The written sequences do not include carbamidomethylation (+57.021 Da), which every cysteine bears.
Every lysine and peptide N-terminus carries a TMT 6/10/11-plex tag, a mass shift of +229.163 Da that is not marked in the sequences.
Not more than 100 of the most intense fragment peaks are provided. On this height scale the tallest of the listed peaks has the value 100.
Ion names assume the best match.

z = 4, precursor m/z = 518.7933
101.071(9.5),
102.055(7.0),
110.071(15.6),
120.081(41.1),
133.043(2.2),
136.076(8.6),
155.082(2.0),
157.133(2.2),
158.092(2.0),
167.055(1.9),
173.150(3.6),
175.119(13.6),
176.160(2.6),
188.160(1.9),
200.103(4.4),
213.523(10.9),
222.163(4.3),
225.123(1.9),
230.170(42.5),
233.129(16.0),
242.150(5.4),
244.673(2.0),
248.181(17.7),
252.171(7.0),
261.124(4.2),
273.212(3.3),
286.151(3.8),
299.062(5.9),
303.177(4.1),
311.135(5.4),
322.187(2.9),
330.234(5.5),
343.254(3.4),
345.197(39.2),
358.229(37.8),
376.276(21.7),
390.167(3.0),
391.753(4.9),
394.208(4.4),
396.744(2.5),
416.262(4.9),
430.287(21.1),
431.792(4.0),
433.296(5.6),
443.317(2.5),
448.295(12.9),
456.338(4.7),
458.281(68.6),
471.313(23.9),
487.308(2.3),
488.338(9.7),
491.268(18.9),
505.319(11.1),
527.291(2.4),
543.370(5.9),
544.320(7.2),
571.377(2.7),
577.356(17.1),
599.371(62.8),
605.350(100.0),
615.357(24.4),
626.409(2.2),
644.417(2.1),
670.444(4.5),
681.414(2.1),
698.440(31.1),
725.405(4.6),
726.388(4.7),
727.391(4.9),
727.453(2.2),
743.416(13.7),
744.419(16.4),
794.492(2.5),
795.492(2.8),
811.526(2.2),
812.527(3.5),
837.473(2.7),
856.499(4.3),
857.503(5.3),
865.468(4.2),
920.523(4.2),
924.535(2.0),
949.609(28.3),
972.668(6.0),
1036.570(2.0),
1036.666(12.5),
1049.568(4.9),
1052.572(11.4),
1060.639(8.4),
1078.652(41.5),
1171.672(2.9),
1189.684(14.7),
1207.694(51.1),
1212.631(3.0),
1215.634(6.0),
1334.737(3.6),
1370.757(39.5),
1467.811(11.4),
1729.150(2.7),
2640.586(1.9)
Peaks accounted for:
  376.276 y1 +K
  505.319 y2 +E
  431.792 y3^2+ +K
  949.609 y4 +S
  1078.652 y5 +E
  1207.694 y6 +E
  1370.757 y7 +Y
  1467.811 y8 +P
  345.197 b1 +D
  458.281 b2 +L
  605.350 b3 +F
  865.468 b5 +PY
  487.308 y2-H2O
  1060.639 y5-H2O
  1189.684 y6-H2O
  725.405 y8-H2O^2+
  430.287 a2
  577.356 a3
  837.473 a5
  233.129 int. PY-CO
  261.124 int. PY
  390.167 int. PYE
  102.055 imm. E
  120.081 imm. F
  136.076 imm. Y
  230.170 cleaved tag
Candidates, best first:
1. DLFPYEESKEK (0.99)
Modified residues: only the fixed ones | Formula: C87[13C]12H153N16[15N]3O28 | Calculated monoisotopic mass: 2071.1446 Da | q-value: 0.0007 | Measured neutral mass: 2071.144 Da

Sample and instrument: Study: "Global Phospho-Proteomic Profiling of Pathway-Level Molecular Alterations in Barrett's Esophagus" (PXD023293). Organism(s): Homo sapiens. Conditions of this sample: material: esophageal biopsy; multiplexed: Barrett's esophagus, paired adjacent normal and non-Barrett's control biopsies. Proteolysis was carried out with trypsin. The instrument was Q Exactive HF-X. Fragment m/z values are singly charged equivalents where a charge could be assigned, and as recorded otherwise.